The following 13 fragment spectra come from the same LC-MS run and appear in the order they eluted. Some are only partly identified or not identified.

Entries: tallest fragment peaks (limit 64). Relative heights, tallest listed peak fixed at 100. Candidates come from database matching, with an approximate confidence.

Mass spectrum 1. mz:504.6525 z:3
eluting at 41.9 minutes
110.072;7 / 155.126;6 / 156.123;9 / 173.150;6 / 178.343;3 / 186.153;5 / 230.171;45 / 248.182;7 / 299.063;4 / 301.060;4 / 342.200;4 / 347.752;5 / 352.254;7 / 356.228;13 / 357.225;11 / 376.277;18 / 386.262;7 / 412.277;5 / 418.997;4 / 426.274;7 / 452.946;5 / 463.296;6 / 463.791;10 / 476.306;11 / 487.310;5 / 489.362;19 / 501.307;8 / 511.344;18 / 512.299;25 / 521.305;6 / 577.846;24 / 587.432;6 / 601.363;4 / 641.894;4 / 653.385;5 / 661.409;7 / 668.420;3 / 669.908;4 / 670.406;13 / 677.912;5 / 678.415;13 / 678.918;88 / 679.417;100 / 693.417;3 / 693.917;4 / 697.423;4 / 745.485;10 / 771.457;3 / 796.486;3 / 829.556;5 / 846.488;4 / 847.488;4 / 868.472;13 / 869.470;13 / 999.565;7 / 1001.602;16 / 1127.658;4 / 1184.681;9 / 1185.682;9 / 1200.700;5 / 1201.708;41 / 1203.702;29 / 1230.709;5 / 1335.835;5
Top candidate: (+229.16)-K(+229.16)LEGDLK(+229.16), carrying a sodium ion in place of a proton (+21.982 Da) at an undetermined site
Match probability: 0.15
Could also be: (+229.16)-K(+229.16)LEGDIK(+229.16) + a sodium ion in place of a proton (+21.982 Da) (site open) [0.15]; (+229.16)-K(+229.16)IEGDLK(+229.16) with a sodium ion in place of a proton (+21.982 Da) (unlocalised) [0.15]
Measured neutral mass: 1510.936 Da
Ion assignments for the first candidate:
376.28	y1
489.36	y2
342.20	y4++
587.43	b1
829.56	b3
512.30	b5++
230.17	whole tag

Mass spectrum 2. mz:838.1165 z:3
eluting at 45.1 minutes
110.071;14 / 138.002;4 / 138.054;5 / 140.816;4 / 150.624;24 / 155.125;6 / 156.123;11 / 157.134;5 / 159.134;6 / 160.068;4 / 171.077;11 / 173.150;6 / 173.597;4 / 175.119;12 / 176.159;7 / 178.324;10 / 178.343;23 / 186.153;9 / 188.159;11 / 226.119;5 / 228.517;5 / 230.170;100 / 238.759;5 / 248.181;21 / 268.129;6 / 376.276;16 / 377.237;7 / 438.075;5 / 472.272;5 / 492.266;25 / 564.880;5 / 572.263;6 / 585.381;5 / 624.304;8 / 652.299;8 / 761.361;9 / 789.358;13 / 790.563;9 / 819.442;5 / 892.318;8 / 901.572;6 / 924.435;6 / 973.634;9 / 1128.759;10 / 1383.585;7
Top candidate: (+229.16)-FDC(+57.02)HYC(+57.02)RDPLQGK(+229.16)K(+229.16) with an M+1 precursor
Match probability: 0.99
Could also be: nothing close
Modified residues: a TMT 6/10/11-plex tag on the N-terminus, carbamidomethylation on C3, carbamidomethylation on C6, a TMT 6/10/11-plex tag on K13 and a TMT 6/10/11-plex tag on K14
Calculated monoisotopic mass: 2510.3131 Da
Explained intensity: 48%
Bonds covered: 7 of 13
Taxon: Homo sapiens
Measured neutral mass: 2511.328 Da (M+1 peak)
Ion assignments:
376.28	y1
790.56	y3
1128.76	y6
564.88	y6++
377.24	b1
492.27	b2
652.30	b3
789.36	b4
1383.59	b8
624.30	a3
761.36	a4
110.07	imm. H
230.17	whole tag

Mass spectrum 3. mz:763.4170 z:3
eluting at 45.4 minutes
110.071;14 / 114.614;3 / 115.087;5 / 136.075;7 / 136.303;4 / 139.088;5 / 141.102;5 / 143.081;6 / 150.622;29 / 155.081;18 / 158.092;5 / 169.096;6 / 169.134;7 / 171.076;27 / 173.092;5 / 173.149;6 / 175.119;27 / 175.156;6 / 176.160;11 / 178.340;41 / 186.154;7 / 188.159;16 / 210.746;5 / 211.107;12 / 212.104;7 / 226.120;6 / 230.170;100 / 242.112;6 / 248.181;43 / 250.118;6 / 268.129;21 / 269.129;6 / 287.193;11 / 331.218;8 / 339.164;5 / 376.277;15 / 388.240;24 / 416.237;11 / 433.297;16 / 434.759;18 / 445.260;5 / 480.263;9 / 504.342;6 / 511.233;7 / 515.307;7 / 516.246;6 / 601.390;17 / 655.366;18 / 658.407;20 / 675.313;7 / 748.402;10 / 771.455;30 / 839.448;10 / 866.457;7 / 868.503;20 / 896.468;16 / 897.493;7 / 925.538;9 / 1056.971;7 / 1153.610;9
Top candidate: (+229.16)-TGPP(+15.99)GPSGISGPP(+15.99)GPP(+15.99)GPAGK(+229.16)
Match probability: 0.65
Could also be: nothing close
Measured neutral mass: 2287.229 Da
Ion assignments:
376.28	y1
433.30	y2
504.34	y3
601.39	y4
658.41	y5
771.46	y6
868.50	y7
434.76	y7++
925.54	y8
331.22	b1
388.24	b2
655.37	b5
839.45	b7
896.47	b8
1153.61	b11
226.12	internal GPA
242.11	internal GPS
268.13	internal GPP(+15.99)
339.16	internal P(+15.99)GPA
230.17	whole tag

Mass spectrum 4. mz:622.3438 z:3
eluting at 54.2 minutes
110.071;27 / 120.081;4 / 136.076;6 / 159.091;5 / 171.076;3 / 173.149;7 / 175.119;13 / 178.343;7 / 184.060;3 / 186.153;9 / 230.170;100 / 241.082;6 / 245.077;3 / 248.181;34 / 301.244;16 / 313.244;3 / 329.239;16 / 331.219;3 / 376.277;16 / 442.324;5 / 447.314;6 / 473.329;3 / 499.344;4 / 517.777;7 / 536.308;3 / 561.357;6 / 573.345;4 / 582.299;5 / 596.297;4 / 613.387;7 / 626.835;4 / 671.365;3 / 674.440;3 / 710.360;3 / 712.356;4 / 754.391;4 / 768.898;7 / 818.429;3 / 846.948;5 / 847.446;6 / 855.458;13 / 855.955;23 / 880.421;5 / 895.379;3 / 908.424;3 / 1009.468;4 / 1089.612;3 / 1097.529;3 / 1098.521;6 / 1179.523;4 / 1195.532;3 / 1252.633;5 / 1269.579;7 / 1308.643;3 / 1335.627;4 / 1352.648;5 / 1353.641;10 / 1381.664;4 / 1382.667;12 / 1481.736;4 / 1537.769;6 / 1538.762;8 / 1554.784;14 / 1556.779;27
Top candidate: (+229.16)-VLGNPSNEELNAK(+229.16), carrying a sodium ion in place of a proton (+21.982 Da) at an undetermined site
Match probability: 0.90
Could also be: nothing close
Taxon: Homo sapiens
Measured neutral mass: 1864.010 Da
Ion assignments:
376.28	y1
447.31	y2
561.36	y3
674.44	y4
1252.63	y9
712.36	y11++
768.90	y12++
329.24	b1
442.32	b2
499.34	b3
613.39	b4
301.24	a1
230.17	whole tag

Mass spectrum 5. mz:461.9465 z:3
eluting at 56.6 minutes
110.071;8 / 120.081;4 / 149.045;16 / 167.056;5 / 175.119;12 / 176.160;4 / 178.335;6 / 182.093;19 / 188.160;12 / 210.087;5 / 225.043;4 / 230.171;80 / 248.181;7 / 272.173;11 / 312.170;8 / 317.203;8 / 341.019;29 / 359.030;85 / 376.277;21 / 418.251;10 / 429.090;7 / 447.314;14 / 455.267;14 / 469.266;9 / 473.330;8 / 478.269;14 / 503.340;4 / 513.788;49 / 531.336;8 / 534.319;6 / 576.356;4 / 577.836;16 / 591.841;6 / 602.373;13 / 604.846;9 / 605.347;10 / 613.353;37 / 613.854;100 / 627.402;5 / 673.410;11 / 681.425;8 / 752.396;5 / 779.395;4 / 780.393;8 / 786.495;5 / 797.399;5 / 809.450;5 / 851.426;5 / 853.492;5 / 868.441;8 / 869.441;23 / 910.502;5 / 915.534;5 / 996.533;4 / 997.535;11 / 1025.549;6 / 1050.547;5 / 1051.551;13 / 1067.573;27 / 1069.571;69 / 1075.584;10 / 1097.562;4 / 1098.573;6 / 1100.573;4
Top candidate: (+229.16)-STIAALEAK(+229.16), carrying a sodium ion in place of a proton (+21.982 Da) at an undetermined site
Match probability: 0.40
Could also be: nothing close
Measured neutral mass: 1382.818 Da
Ion assignments:
376.28	y1
447.31	y2
853.49	y6
534.32	y8++
317.20	b1
418.25	b2
531.34	b3
602.37	b4
673.41	b5
786.50	b6
503.34	a3
230.17	whole tag

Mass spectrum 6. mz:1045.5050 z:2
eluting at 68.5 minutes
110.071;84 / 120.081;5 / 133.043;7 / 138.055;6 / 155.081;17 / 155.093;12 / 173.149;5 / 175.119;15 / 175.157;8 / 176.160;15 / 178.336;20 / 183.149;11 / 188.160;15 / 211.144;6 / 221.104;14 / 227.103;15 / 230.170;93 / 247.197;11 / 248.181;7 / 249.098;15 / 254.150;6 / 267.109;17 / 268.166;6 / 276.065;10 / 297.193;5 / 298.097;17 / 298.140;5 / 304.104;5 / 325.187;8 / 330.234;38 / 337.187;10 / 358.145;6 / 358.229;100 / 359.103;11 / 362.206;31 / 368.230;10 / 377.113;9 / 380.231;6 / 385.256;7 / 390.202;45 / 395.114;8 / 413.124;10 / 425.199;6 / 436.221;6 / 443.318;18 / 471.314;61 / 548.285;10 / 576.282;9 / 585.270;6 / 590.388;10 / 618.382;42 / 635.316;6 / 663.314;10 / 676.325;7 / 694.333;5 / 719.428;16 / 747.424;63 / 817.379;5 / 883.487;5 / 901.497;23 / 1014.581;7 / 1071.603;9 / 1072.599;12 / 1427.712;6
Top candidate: (+229.16)-QIFEPGLGMEHC(+57.02)DTLN
Match probability: 0.50
Could also be: nothing close
Measured neutral mass: 2088.995 Da
Ion assignments:
358.23	b1
471.31	b2
618.38	b3
747.42	b4
901.50	b6
1014.58	b7
1071.60	b8
883.49	b6-H2O
330.23	a1
443.32	a2
590.39	a3
719.43	a4
155.08	internal PG
227.10	internal EP
249.10	internal EH-H2O
267.11	internal EH
268.17	internal PGL
276.07	internal C(+57.02)D
298.10	internal HC(+57.02)
325.19	internal PGLG
359.10	internal C(+57.02)DT-H2O
377.11	internal C(+57.02)DT
390.20	internal IFE
413.12	internal HC(+57.02)D
585.27	internal PGLGME
110.07	imm. H
120.08	imm. F
133.04	imm. C(cam)
230.17	whole tag
1072.60	b8 isotope

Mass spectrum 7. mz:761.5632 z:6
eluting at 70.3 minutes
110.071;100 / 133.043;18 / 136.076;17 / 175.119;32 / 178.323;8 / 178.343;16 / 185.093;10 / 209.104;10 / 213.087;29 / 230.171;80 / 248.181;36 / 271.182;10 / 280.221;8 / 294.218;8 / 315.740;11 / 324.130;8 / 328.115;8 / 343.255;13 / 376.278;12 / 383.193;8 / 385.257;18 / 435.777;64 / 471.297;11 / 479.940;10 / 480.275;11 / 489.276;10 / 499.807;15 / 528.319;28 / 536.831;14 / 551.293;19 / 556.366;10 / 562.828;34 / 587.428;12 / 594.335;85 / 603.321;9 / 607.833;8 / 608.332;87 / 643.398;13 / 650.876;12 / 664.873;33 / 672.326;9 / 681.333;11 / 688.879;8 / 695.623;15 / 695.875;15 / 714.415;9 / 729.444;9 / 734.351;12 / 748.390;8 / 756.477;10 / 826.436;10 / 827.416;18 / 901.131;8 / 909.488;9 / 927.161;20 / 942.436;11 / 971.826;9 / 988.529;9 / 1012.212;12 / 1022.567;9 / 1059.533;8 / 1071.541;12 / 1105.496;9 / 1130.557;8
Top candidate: (+229.16)-K(+229.16)APDAGGC(+57.02)LHADPDLGVLC(+57.02)PTGC(+57.02)QLQEALLQQERPIR with a sodium ion in place of a proton (+21.982 Da); the site is not settled
Match probability: 0.40
Could also be: nothing close
Measured neutral mass: 4563.336 Da
Ion assignments:
175.12	y1
385.26	y3
271.18	y4++
901.13	y23+++
971.83	y25+++
587.43	b1
294.22	b1++
435.78	b4++
471.30	b5++
499.81	b6++
528.32	b7++
608.33	b8++
664.87	b9++
489.28	b10+++
826.44	b12++
551.29	b12+++
909.49	y7-NH3
1022.57	y8-NH3
1071.54	y18-NH3++
185.09	internal PD-CO
209.10	internal HA
213.09	internal PD
324.13	internal HAD
328.12	internal DPD
383.19	internal PDLG
110.07	imm. H
133.04	imm. C(cam)
230.17	whole tag

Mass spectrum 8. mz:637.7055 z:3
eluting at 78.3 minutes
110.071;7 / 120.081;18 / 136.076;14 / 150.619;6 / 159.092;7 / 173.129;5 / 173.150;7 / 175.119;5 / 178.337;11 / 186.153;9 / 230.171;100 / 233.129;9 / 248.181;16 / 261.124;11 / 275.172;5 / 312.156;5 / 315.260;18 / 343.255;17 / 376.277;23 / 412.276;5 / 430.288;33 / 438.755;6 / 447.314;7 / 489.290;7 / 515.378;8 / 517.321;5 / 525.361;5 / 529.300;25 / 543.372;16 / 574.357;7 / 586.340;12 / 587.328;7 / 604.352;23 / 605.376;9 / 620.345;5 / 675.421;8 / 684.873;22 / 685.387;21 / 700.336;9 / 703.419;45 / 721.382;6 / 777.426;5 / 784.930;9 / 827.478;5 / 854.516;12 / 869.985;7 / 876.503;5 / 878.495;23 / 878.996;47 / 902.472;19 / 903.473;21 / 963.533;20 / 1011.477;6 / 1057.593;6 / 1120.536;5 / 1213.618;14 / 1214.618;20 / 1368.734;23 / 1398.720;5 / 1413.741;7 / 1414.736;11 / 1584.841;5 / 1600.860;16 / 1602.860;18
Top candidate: no peptide assigned
Measured neutral mass: 1910.095 Da

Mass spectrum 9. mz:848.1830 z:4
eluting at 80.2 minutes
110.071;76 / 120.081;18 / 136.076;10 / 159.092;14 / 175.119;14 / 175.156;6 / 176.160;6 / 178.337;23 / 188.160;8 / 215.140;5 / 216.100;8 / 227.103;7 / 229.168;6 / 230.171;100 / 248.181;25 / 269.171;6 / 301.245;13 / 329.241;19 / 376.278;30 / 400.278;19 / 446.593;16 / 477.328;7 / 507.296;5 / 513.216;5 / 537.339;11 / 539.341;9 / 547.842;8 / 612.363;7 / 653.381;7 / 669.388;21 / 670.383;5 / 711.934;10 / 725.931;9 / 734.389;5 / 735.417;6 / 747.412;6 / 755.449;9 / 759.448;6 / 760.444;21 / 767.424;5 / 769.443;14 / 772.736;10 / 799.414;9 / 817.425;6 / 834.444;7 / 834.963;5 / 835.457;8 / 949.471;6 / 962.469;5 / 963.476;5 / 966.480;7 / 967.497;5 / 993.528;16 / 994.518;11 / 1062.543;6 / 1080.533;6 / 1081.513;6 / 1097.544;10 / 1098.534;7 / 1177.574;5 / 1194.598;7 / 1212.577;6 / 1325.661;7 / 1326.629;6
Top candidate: (+229.16)-VAHAK(+229.16)EENLSMHQMLDQTLLELNNM and a sodium ion in place of a proton (+21.982 Da), position not fixed by the fragments
Match probability: 0.90
Could also be: nothing close
Measured neutral mass: 3388.703 Da
Ion assignments:
1097.54	y9
1212.58	y10
1325.66	y11
329.24	b1
400.28	b2
537.34	b3
269.17	b3++
547.84	b6++
612.36	b7++
669.39	b8++
446.59	b8+++
725.93	b9++
769.44	b10++
834.96	b11++
760.44	b10-H2O++
301.25	a1
110.07	imm. H
230.17	whole tag
835.46	b11++ isotope

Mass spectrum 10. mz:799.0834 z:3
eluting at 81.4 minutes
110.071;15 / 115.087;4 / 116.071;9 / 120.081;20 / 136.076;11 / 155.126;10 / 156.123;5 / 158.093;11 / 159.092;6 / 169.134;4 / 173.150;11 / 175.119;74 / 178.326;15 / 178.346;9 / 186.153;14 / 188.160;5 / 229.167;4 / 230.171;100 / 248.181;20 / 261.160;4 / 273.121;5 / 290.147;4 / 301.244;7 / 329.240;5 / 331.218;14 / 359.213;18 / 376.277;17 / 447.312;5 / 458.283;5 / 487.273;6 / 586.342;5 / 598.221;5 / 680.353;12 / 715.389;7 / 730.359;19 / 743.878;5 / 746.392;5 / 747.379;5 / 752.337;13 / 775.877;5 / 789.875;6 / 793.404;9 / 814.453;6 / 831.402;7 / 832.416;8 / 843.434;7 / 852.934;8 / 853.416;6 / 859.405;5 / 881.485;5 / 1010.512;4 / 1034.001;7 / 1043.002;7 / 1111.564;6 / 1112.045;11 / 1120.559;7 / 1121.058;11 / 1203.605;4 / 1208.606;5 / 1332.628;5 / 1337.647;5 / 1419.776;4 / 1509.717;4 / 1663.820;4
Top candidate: (+229.16)-EQQDEFK(+229.16)EAFLLFDR + a sodium ion in place of a proton (+21.982 Da) (site open)
Match probability: 0.90
Could also be: nothing close
Taxon: Homo sapiens
Measured neutral mass: 2394.228 Da
Ion assignments:
175.12	y1
290.15	y2
881.49	y7
359.21	b1
487.27	b2
730.36	b4
859.41	b5
793.40	b9++
158.09	y1-NH3
273.12	y2-NH3
1010.51	y14-NH3++
331.22	a1
831.40	a5
120.08	imm. F
230.17	whole tag

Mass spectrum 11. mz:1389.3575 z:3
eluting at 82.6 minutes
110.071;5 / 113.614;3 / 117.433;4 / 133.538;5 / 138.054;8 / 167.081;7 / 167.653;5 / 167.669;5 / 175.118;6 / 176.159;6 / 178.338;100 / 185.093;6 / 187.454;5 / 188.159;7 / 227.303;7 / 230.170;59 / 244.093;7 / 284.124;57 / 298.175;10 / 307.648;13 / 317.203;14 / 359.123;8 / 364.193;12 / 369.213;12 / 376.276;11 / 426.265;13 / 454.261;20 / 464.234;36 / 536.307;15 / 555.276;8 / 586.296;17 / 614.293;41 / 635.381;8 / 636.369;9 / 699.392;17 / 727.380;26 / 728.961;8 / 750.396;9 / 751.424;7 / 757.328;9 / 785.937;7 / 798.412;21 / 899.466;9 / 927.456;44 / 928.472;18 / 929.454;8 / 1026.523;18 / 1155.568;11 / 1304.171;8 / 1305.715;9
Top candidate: (+229.16)-SHC(+57.02)IAEVENDEMPADLPSLAADFVESK(+229.16)DVC(+57.02)K(+229.16) with an M+2 precursor
Match probability: 0.55
Could also be: (+229.16)-SHC(+57.02)IAEVEN(+0.98)DEMPADLPSLAADFVESK(+229.16)DVC(+57.02)K(+229.16) with an M+1 precursor [0.35]
Taxon: Homo sapiens
Measured neutral mass: 4165.051 Da (M+2 peak)
Ion assignments for the first candidate:
376.28	y1
536.31	y2
635.38	y3
750.40	y4
317.20	b1
454.26	b2
614.29	b3
307.65	b3++
727.38	b4
364.19	b4++
798.41	b5
927.46	b6
464.23	b6++
1026.52	b7
1155.57	b8
1305.72	y7-H2O
426.27	a2
586.30	a3
899.47	a6
167.08	internal PS-H2O
185.09	internal PS
244.09	internal EN
284.12	internal PAD
298.18	internal LPS
359.12	internal END
369.21	internal PSLA
555.28	internal PSLAAD
110.07	imm. H
230.17	whole tag

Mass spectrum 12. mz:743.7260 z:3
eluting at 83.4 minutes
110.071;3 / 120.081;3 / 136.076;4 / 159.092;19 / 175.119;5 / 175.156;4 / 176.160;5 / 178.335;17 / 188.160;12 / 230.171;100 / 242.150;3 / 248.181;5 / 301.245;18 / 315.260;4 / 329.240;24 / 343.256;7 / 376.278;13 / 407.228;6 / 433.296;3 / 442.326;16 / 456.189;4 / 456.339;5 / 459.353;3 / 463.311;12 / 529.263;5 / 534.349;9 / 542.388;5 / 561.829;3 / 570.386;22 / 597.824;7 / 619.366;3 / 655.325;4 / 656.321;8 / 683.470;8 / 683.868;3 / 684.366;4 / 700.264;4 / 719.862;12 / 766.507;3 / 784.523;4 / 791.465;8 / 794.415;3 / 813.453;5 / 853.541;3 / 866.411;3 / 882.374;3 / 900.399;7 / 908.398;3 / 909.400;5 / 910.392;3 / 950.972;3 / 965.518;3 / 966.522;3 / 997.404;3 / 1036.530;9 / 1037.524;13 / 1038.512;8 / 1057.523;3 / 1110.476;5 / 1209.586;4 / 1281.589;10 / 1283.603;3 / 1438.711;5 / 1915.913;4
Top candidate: no peptide assigned
Measured neutral mass: 2228.156 Da

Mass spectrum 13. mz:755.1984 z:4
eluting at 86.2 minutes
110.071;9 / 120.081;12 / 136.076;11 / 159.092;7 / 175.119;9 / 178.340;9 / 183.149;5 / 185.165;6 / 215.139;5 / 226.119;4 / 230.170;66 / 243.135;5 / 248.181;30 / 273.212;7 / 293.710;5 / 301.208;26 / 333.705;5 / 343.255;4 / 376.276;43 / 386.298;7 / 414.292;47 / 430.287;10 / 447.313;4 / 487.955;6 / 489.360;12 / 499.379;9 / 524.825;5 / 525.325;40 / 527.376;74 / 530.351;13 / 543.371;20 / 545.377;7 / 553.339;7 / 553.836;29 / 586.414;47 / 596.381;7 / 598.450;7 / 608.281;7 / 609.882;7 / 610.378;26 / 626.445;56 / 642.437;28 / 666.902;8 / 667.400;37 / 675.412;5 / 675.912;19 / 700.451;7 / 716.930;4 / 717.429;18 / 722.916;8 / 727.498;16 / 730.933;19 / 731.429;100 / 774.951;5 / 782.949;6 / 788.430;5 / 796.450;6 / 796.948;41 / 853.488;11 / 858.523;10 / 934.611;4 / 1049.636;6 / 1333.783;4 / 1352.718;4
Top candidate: (+229.16)-K(+229.16)VTFN(+0.98)GLNQMIVIELGTNPLK(+229.16)
Match probability: 0.98
Could also be: nothing close
Modified residues: a TMT 6/10/11-plex tag on the N-terminus, a TMT 6/10/11-plex tag on K1, deamidation on N5 and a TMT 6/10/11-plex tag on K21
Calculated monoisotopic mass: 3016.7604 Da
Explained intensity: 48%
Bonds covered: 13 of 20
Taxon: Homo sapiens
Measured neutral mass: 3016.764 Da
Ion assignments:
376.28	y1
489.36	y2
586.41	y3
293.71	y3++
700.45	y4
858.52	y6
934.61	b4
1049.64	b5
525.33	b5++
553.84	b6++
610.38	b7++
1333.78	b8
667.40	b8++
731.43	b9++
796.95	b10++
853.49	b11++
722.92	b9-NH3++
788.43	b10-NH3++
215.14	internal IE-CO
243.14	internal IE
120.08	imm. F
230.17	whole tag

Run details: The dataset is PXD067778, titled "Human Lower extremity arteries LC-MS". Sample from Homo sapiens. Sample details: material: lower extremity artery. Enzyme: trypsin. Note that the data were acquired on TripleTOF 5600 with HCD fragmentation.